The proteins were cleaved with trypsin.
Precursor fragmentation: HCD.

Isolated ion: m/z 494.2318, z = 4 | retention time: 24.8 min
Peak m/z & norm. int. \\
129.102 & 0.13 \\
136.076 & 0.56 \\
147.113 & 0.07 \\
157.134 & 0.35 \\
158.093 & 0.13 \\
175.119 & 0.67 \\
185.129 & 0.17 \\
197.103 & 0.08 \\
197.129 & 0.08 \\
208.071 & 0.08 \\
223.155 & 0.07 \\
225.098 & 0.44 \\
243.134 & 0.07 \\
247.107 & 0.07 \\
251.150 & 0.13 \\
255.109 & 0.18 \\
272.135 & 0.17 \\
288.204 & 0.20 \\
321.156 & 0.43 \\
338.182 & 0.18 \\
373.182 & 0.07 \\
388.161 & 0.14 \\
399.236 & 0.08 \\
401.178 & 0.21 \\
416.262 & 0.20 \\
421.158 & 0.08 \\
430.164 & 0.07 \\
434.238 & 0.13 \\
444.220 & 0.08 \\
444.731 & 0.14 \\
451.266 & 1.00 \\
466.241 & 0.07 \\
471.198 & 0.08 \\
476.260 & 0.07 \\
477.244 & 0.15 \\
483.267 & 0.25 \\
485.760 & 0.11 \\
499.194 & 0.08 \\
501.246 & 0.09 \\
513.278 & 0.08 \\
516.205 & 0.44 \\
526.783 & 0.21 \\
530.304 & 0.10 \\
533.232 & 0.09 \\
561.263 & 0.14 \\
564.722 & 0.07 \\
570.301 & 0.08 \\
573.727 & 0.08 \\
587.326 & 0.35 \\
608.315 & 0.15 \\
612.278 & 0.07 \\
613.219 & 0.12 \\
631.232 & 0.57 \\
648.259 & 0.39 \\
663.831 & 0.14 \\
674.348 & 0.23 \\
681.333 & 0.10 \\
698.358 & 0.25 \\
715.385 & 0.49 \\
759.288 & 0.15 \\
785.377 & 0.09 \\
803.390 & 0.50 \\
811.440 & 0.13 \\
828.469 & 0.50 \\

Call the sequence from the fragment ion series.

Since the precursor at m/z 494.2318 has charge 4+, its neutral mass is 1972.898 Da.

The y ladder begins at 19.018 (water plus a proton) and is read from the C-terminus:
y1 175.119: +156.101 = R
y2 288.204: +113.085 = L/I
y3 416.262: +128.058 = Q
y4 530.304: +114.042 = N
y5 587.326: +57.022 = G
y6 715.385: +128.059 = Q
y7 828.469: +113.084 = L/I
Delta (MH+ - last y): 1145.44 = a gap that this step does not resolve

Reading from the N-terminal end, the b series starts at a proton (1.007):
b2 272.135: +271.128 = maybe D + R; order not shown
b3 401.178: +129.043 = E
b4 516.205: +115.027 = D
b5 631.232: +115.027 = D
b6 759.288: +128.056 = Q

The complement of y 828.469 lies 387.16 from b 759.288: a gap that this step does not resolve

What the steps support is [271.128]EDDQ[387.16]LQGNQLR; they leave the rest open. Each L may be isoleucine.

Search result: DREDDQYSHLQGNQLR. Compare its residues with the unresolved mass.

DR weighs 271.128, for the gap of 271.128.
YSH weighs 387.154, for the gap of 387.16.
Peptide mass: 1972.899 Da (calculated).

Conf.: 99%
Fragment assignments:
175.119	y1
288.204	y2
416.262	y3
530.304	y4
587.326	y5
715.385	y6
828.469	y7
483.267	y8 2+
526.783	y9 2+
608.315	y10 2+
272.135	b2
401.178	b3
516.205	b4
631.232	b5
759.288	b6
573.727	b9 2+
158.093	y1-NH3
399.236	y3-NH3
513.278	y4-NH3
570.301	y5-NH3
698.358	y6-NH3
811.440	y7-NH3
663.831	y11-NH3 2+
255.109	b2-NH3
613.219	b5-H2O
564.722	b9-H2O 2+
373.182	a3
197.103	int. SH-CO
223.155	int. HL-CO
225.098	int. SH
251.150	int. HL
338.182	int. SHL
388.161	int. YSH
466.241	int. SHLQ
501.246	int. YSHL
136.076	Imm-Y